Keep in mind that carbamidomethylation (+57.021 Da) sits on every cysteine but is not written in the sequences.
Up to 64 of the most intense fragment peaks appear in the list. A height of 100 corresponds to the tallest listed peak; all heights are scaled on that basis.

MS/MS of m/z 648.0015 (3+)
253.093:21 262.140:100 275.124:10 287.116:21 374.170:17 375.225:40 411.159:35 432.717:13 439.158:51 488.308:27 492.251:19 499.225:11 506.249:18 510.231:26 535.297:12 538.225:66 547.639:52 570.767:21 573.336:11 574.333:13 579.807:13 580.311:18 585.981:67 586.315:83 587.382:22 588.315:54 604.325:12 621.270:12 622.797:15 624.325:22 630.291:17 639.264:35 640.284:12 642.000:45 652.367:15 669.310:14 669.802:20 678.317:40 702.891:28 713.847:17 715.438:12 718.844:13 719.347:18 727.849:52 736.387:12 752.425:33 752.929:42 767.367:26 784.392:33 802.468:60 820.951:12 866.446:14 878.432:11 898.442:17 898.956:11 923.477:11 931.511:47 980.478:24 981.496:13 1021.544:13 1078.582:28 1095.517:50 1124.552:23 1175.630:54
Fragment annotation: y2 262.140, y3 375.225, y4 488.308, y5 587.382, y6 715.438, y7 802.468, y8 931.511, y9 1078.582, y10 1175.630, y10^2+ 588.315, y11^2+ 652.367, y12^2+ 702.891, y13^2+ 752.425, y14^2+ 820.951, y14^3+ 547.639, y15^3+ 585.981, y16^3+ 624.325, b4 439.158, b5 538.225, b7 767.367, b8^2+ 432.717, b9^2+ 506.249, b10^2+ 570.767, b12^2+ 678.317, b13^2+ 727.849, b14^2+ 784.392, b16^2+ 898.442, y10-17^2+ 579.807, b6-18 621.270, b12-18^2+ 669.310, b12-17^2+ 669.802, b13-18^2+ 718.844, a4 411.159, a5 510.231, parent-18^3+ 642.000, int(DH) 253.093, int(PFE) 374.170, y10-17^2+ 13C 580.311, y15^3+ 13C 586.315, b13-18^2+ 13C 719.347, y13^2+ 13C 752.929
Match: ADDHVTKPFESQVLLDK
Certainty: very high
Modifications: none
Molecular formula: C86H136N22O29
Stretches of unproven order: none

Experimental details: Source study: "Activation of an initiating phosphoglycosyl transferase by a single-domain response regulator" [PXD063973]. Organism(s): Myxococcus xanthus DK 1622. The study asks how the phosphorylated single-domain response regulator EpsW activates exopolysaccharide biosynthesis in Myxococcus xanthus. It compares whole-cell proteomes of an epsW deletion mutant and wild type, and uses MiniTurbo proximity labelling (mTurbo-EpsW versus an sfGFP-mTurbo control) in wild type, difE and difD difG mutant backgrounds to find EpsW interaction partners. Protease for the digest: trypsin. Tandem mass spectra were obtained on Orbitrap Exploris 480 by means of HCD fragmentation.